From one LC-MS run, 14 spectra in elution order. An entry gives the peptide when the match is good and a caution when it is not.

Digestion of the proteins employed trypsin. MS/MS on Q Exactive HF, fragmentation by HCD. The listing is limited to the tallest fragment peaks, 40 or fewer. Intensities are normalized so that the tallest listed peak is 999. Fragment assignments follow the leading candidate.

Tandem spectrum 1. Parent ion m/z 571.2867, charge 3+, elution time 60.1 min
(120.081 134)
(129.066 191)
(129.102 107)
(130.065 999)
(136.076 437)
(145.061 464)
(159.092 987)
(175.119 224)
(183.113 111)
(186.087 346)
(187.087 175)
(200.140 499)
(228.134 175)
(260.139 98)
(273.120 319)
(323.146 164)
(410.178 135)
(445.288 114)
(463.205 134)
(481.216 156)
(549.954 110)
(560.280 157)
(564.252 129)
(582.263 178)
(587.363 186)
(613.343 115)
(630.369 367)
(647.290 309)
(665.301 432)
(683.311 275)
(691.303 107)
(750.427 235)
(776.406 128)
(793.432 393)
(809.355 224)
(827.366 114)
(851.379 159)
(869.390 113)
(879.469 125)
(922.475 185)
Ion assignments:
mz,ion
175.119,y1
445.288,y3
630.369,y5
793.432,y6
922.475,y7
228.134,b2
691.303,b6
613.343,y5-17
776.406,y6-17
200.140,a2
549.954,p-64^3+
136.076,immonium Y
Assignment: NLTSQM[+15.9949]VEYGQVK[+43.0058]R
Est. probability: 0.90
Modified residues: oxidation on M6 and carbamylation on K13
Formula: C71H118N22O25S
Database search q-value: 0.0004
Measured neutral mass: 1710.838 Da
Order taken from the database: N1-L2, T3-M6, G10-Q11, V12-K13

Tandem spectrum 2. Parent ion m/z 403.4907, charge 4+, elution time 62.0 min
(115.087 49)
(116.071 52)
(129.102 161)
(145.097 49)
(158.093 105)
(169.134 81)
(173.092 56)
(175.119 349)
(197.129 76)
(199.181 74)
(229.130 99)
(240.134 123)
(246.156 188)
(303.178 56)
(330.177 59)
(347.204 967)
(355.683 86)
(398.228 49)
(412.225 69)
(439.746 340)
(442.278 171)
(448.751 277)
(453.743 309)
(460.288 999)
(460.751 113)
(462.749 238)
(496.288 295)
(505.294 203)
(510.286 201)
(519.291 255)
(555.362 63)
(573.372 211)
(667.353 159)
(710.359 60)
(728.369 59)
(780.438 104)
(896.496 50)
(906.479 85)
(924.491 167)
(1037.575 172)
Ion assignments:
mz,ion
175.119,y1
246.156,y2
347.204,y3
460.288,y4
573.372,y5
728.369,b6
924.491,b8
462.749,b8^2+
1037.575,b9
519.291,b9^2+
158.093,y1-17
229.130,y2-17
330.177,y3-17
442.278,y4-18
555.362,y5-18
710.359,b6-18
355.683,b6-18^2+
906.479,b8-18
453.743,b8-18^2+
510.286,b9-18^2+
896.496,a8
145.097,internal TA-28
169.134,internal PV-28
173.092,internal TA
197.129,internal PV
Assignment: EQGKREPVLILTAR via the M+1 peak
Est. probability: 0.99
Modified residues: none
Formula: C70H124N22O21
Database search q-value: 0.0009
Measured neutral mass: 1609.934 Da (M+1 peak)
Order taken from the database: E1-E6, P7-V8

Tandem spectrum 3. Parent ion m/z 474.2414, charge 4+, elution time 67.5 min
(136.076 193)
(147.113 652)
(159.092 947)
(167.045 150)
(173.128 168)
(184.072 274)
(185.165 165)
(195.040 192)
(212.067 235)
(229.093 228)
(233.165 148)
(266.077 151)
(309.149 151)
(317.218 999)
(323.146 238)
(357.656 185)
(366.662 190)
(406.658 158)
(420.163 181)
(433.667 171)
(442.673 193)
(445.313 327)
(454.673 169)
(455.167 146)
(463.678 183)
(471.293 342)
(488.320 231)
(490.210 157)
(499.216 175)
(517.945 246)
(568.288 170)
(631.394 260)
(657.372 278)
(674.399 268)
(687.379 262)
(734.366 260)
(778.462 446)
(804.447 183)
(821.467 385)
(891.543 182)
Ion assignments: no ion series assigned
Assignment: no peptide assigned
Measured neutral mass: 1892.936 Da

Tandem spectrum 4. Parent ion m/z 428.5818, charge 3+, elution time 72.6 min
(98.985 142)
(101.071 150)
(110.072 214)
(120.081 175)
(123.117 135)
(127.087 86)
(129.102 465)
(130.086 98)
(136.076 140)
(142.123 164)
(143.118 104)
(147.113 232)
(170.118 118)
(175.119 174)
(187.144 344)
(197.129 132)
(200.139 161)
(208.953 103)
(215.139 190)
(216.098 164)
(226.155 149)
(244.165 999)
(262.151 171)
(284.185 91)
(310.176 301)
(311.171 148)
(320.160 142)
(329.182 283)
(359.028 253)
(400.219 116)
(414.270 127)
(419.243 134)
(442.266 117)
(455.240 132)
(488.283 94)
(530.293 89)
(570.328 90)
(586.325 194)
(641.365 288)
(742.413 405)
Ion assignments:
mz,ion
147.113,y1
244.165,y2
530.293,y4
215.139,b2
329.182,b3
442.266,b4
641.365,b6
129.102,y1-18
130.086,y1-17
226.155,y2-18
197.129,b2-18
311.171,b3-18
187.144,a2
414.270,a4
400.219,internal LK[+43.0058]D
101.071,immonium Q
Assignment: ITNLAQLK[+43.0058]DPK
Est. probability: 0.90
Modified residues: carbamylation on K8
Formula: C56H98N16O18
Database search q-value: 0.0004
Measured neutral mass: 1282.724 Da
Order taken from the database: I1-T2, A5-Q6, K8-D9

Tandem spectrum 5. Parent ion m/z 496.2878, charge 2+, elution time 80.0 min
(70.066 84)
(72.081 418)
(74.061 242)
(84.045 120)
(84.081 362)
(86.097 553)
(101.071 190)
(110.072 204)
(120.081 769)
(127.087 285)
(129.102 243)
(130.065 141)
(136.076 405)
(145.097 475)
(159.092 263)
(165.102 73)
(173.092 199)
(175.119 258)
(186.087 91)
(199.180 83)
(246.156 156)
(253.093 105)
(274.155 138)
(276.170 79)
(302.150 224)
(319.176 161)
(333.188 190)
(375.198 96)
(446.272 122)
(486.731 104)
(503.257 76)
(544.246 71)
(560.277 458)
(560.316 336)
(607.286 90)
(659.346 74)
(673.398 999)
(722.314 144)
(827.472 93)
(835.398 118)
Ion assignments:
mz,ion
175.119,y1
276.170,y2
333.188,y3
446.272,y4
560.316,y5
673.398,y6
319.176,b2
827.472,y7-17
302.150,b2-17
74.061,immonium T
86.097,immonium L/I
120.081,immonium F
Assignment: FK[+43.0058]LNLGTR
Est. probability: 0.90
Modified residues: carbamylation on K2
Formula: C44H74N14O12
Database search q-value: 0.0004
Measured neutral mass: 990.561 Da
Order taken from the database: F1-K2

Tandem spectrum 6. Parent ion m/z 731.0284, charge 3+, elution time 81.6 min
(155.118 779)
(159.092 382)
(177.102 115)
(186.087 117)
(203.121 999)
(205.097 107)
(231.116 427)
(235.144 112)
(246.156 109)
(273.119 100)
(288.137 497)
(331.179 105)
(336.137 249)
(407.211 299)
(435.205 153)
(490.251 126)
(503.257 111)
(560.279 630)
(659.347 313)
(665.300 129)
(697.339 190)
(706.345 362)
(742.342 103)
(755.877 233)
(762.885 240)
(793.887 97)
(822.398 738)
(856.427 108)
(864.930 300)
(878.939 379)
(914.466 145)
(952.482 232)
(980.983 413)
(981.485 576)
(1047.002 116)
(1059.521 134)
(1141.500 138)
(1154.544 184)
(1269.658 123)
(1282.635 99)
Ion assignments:
mz,ion
490.251,y4
793.887,y15^2+
822.398,y16^2+
878.939,y17^2+
952.482,y18^2+
980.983,y19^2+
231.116,b2
288.137,b3
435.205,b4
706.345,y13-17^2+
203.121,a2
407.211,a4
177.102,internal GF-28
205.097,internal GF
336.137,internal MGF
981.485,y19^2+ isotope
Assignment: VMGFIGGTSDRPAPISDKEVD
Est. probability: 0.90
Modified residues: none
Formula: C94H151N25O33S
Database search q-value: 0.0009
Measured neutral mass: 2190.063 Da
Order taken from the database: V1-M2, G7-D17, K18-D21

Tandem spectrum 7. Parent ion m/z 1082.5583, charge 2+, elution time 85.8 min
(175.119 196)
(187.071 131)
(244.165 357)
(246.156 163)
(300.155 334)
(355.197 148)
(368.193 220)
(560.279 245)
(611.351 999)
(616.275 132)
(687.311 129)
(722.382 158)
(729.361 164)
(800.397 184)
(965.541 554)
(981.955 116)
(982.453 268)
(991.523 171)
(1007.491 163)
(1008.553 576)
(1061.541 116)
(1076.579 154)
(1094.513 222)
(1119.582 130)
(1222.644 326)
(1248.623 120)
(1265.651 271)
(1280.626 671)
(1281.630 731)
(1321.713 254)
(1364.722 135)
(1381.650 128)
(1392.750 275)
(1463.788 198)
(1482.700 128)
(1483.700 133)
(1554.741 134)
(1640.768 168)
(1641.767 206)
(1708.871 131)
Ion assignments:
mz,ion
244.165,y2
611.351,y6
1008.553,y9
1265.651,y11
1364.722,y12
187.071,b2
300.155,b3
729.361,b8
800.397,b9
355.197,y3-17
991.523,y9-17
1119.582,y10-17
1248.623,y11-17
368.193,internal PAAQ
Assignment: GEILGGMAAVEQPEK[+43.0058]PAAQPK
Est. probability: 0.35
Measured neutral mass: 2163.102 Da

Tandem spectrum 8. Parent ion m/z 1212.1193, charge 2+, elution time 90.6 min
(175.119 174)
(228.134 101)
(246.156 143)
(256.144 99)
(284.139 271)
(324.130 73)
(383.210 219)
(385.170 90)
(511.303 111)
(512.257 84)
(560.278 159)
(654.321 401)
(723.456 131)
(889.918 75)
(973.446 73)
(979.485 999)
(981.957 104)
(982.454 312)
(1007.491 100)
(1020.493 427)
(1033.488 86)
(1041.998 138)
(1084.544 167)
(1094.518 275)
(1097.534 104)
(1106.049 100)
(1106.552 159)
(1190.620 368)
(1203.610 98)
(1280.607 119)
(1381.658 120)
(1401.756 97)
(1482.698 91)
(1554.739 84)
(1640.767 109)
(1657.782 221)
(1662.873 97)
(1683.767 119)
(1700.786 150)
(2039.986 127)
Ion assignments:
mz,ion
979.485,y8
1094.518,y9
1657.782,y15
2039.986,y18
1020.493,y18^2+
1106.049,y19^2+
1640.767,y15-17
1097.534,y19-17^2+
1203.610,p-17^2+
1106.552,y19^2+ isotope
Assignment: LVK[+43.0058]PWVGGYTGKDPMDNIYVK
Est. probability: 0.30
Other contenders: LVKPWVGGYTGK[+43.0058]DPMDNIYVK (0.05)
Measured neutral mass: 2422.224 Da

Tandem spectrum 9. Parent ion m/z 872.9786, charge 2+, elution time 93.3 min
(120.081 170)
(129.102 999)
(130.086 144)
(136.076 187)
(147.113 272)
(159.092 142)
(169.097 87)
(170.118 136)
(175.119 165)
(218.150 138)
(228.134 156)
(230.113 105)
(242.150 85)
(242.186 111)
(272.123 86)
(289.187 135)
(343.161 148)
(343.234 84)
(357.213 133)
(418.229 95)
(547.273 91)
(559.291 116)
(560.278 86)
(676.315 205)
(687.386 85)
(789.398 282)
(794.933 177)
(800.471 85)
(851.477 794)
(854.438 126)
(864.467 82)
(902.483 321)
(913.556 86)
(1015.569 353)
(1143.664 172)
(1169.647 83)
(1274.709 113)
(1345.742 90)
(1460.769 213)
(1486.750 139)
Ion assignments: no ion series assigned
Assignment: unassigned
Measured neutral mass: 1743.943 Da

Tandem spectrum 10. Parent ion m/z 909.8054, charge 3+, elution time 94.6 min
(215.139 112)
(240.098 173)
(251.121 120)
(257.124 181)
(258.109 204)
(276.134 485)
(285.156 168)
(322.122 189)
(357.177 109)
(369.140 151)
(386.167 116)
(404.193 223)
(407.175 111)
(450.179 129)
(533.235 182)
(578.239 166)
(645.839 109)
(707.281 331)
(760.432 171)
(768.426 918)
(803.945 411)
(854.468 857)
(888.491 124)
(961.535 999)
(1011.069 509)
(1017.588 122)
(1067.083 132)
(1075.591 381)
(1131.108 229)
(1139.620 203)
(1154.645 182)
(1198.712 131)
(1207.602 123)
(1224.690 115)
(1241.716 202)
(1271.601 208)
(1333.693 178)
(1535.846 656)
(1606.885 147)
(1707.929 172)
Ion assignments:
mz,ion
760.432,y7
1017.588,y9
1154.645,y10
1535.846,y14
768.426,y14^2+
1606.885,y15
803.945,y15^2+
1707.929,y16
854.468,y16^2+
961.535,y18^2+
1011.069,y19^2+
1075.591,y20^2+
1139.620,y21^2+
322.122,b2
450.179,b3
578.239,b4
707.281,b5
1067.083,y20-17^2+
1131.108,y21-17^2+
1271.601,b11-18
215.139,internal TI
240.098,internal QE-18
257.124,internal QQ
258.109,internal QE
276.134,internal FQ
285.156,internal NGL
357.177,internal QEV
386.167,internal QQE
404.193,internal FQQ
533.235,internal FQQE
Assignment: [+43.0058]-MFQQEVTITAPNGLHTRPAAQFVK
Est. probability: 0.40
Measured neutral mass: 2726.394 Da

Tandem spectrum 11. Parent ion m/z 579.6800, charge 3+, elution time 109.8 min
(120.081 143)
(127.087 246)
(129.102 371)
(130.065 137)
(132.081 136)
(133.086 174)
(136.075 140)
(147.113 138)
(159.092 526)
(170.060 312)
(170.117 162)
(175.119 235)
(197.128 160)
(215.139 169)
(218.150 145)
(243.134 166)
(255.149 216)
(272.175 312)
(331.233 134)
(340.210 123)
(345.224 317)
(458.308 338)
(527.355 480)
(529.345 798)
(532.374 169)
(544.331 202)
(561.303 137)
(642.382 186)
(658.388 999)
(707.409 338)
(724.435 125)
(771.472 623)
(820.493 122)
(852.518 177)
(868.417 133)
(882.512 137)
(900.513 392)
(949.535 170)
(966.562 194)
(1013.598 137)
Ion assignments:
mz,ion
175.119,y1
345.224,y3
458.308,y4
529.345,y5
658.388,y6
771.472,y7
900.513,y8
1013.598,y9
642.382,y11^2+
724.435,b6
966.562,b8
882.512,y8-18
707.409,b6-17
820.493,b7-17
949.535,b8-17
215.139,internal LE-28
243.134,internal LE
Assignment: LPKDVK[+43.0058]LEIEAIAVR
Est. probability: 0.40
Other contenders: LPKDVK[+43.0058]IEIEAIAVR (0.40)
Measured neutral mass: 1736.018 Da

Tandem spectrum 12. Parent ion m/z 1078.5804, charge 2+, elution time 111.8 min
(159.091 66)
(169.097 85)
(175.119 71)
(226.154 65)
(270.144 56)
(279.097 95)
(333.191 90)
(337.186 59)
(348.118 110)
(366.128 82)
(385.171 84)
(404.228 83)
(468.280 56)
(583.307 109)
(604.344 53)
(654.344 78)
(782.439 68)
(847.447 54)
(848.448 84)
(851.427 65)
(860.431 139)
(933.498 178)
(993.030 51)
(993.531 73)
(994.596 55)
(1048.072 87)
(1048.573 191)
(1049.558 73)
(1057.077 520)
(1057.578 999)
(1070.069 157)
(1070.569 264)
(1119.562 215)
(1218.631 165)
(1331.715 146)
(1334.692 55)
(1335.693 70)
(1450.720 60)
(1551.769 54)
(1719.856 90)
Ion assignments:
mz,ion
175.119,y1
933.498,y8
1119.562,y10
1218.631,y11
1331.715,y12
226.154,b2
468.280,b4
583.307,b5
654.344,b6
337.186,b3-18
1070.069,p-17^2+
1070.569,p-17^2+ isotope
Assignment: KPELDAK[+43.0058]LVADSITSQLER
Est. probability: 0.90
Modified residues: carbamylation on K7
Formula: C92H158N26O33
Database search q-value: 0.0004
Measured neutral mass: 2155.146 Da
Order taken from the database: K1-P2, E3-L4, A10-D11, S12-E18

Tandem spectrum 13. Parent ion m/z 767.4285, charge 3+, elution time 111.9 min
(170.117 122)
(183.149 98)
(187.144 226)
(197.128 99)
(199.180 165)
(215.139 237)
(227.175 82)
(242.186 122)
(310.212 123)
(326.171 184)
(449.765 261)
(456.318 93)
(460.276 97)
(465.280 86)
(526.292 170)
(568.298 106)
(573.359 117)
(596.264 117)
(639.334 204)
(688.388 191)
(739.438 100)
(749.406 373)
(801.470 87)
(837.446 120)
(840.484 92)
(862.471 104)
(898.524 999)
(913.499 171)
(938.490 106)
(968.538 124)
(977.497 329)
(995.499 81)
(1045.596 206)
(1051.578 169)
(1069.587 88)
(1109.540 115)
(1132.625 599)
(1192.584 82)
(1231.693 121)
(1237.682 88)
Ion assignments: no ion series assigned
Assignment: not identified
Measured neutral mass: 2299.264 Da

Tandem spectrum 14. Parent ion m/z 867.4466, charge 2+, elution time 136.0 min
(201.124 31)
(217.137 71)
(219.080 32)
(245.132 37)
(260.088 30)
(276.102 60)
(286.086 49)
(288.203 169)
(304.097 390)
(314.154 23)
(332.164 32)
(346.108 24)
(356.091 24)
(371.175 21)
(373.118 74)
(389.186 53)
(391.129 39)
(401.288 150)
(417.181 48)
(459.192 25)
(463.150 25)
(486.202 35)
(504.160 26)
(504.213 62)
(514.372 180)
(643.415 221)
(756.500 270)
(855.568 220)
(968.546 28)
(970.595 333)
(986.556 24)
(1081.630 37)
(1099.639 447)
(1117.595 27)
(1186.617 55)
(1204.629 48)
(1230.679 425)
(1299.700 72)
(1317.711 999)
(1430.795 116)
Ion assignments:
mz,ion
288.203,y2
401.288,y3
514.372,y4
643.415,y5
756.500,y6
855.568,y7
970.595,y8
1099.639,y9
1230.679,y10
1317.711,y11
1430.795,y12
304.097,b3
417.181,b4
504.213,b5
1081.630,y9-18
1299.700,y11-18
286.086,b3-18
486.202,b5-18
276.102,a3
389.186,a4
201.124,internal LS
217.137,internal ML-28
219.080,internal SM
245.132,internal ML
314.154,internal MLS-18
332.164,internal MLS
463.150,internal SMED
Assignment: GDMLSMEDVLEILRI
Est. probability: 0.99
Modified residues: none
Formula: C74H128N18O25S2
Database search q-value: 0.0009
Measured neutral mass: 1732.879 Da
Order taken from the database: G1-M3, R14-I15